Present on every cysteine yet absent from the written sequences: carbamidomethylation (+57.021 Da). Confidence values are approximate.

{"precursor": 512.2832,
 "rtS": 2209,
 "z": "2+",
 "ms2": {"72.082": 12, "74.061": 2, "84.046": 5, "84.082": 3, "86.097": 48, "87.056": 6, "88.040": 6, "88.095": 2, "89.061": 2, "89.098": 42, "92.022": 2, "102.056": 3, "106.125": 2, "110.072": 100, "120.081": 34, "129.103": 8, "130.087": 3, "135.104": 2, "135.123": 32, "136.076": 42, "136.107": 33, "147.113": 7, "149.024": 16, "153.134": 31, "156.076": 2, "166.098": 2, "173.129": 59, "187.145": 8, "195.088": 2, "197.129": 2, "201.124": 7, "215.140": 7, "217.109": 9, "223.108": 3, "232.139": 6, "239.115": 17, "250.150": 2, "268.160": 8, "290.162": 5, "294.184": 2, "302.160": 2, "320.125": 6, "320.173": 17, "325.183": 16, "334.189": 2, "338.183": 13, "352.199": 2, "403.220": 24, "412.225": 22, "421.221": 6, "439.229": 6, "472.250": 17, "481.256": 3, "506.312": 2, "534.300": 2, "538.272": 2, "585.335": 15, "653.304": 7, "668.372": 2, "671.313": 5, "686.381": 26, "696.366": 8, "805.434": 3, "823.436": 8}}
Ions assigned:
y1 153.134
y2 268.160
y3 325.183
y4 472.250
y5 585.335
y6 686.381
y7 823.436
y7^2+ 412.225
b2 201.124
b3 338.183
b4 439.229
y1-H2O 135.123
y1-NH3 136.107
y2-H2O 250.150
y6-H2O 668.372
y7-H2O 805.434
y7-H2O^2+ 403.220
b3-H2O 320.173
b4-H2O 421.221
b5-H2O 534.300
a2 173.129
internal-TL-CO 187.145
internal-TL-H2O 197.129
internal-TL 215.140
internal-HT 239.115
internal-FGD 320.125
internal-LHT-H2O 334.189
internal-LHT 352.199
imm(T) 74.061
imm(L/I) 86.097
imm(D) 88.040
imm(H) 110.072
imm(F) 120.081
Proposed sequence: SLHTLFGDK[Label:13C(6)], 0.99
Modifications: a heavy SILAC label on K9
Chemical formula: C40[13C]6H72N12O14
Calculated mass: 1022.5492 Da
Precursor mass error: +2.6 ppm
Matched intensity: 73%
Backbone bonds with an ion: 7 of 8
Observed mass: 1022.552 Da
Residues whose order the peaks leave open: S1-L2

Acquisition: Derived from Mus musculus. Proteolysis: trypsin. Method used for fragmentation: HCD.